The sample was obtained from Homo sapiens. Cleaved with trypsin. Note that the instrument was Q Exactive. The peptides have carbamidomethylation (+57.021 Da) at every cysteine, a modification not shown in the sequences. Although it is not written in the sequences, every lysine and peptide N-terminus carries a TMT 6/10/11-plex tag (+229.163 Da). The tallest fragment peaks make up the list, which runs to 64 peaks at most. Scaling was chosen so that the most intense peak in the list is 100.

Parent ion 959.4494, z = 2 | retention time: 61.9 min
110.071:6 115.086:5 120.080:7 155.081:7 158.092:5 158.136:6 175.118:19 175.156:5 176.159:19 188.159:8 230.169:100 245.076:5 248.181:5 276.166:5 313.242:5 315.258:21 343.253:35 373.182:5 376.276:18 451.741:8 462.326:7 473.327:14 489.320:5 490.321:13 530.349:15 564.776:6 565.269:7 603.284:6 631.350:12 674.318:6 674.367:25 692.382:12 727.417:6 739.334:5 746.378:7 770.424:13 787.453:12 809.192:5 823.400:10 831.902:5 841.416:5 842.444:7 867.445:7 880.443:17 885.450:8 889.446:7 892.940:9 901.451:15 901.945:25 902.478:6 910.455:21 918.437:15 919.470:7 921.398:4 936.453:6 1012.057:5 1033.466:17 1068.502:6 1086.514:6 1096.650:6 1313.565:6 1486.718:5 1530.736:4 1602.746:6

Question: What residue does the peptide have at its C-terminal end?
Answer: Arginine [R].

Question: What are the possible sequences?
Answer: LFS[+79.9663]DEDDRQINTR
How sure: 0.99
Other possibilities: -

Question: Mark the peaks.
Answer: F immonium 120.080; y1-NH3 158.092; y1 175.118; whole tag 230.169; int DE 245.076; y2 276.166; a1 315.258; b1 343.253; y3-NH3 373.182; y7²⁺ 451.741; a2 462.326; b2 490.321; y9-H2O²⁺ 564.776; y9-NH3²⁺ 565.269; y5 631.350; b4-H3PO4 674.367; y12-H3PO4²⁺ 739.334; y6-NH3 770.424; y6 787.453; b12-H3PO4²⁺ 823.400; y7-NH3 885.450; y7 902.478; parent-H3PO4²⁺ 910.455; b6-H3PO4 918.437; b7-H3PO4 1033.466

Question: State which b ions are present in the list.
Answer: b1 and b2.

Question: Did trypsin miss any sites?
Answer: After R8; 1 in total.

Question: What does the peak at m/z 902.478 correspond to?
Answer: m/z 902.478 is identified as y7, representing the last 7 residues (DRQINTR), charge 1+.

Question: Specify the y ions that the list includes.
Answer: y1, y2, y5, y6 and y7.